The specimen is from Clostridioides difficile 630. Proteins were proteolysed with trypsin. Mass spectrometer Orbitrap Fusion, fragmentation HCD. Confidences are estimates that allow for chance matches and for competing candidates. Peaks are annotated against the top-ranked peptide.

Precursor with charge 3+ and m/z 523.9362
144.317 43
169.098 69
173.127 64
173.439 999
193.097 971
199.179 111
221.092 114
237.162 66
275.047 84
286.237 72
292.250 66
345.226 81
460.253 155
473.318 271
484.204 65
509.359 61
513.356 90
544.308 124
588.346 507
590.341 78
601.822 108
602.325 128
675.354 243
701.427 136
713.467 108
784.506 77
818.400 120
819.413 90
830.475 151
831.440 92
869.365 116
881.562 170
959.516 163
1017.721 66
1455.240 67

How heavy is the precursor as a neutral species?
(m/z − 1.00728) × 3 = 1568.787 Da.

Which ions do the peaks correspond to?
193.10 is a2, 588.35 is y5, 473.32 is y4, 675.35 is y11++, 959.52 is y8, 830.48 is y7, 701.43 is y6, 602.33 is y10++ isotope, 544.31 is y9++, 869.37 is b7, 221.09 is b2, 601.82 is y10++, 237.16 is y4++

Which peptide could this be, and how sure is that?
GYFDKEELN(+0.98)GLRK, probability 99%

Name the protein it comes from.
Transketolase, thiamine diphosphate binding subunit (tkt3, Q180V7), residues 82 to 94.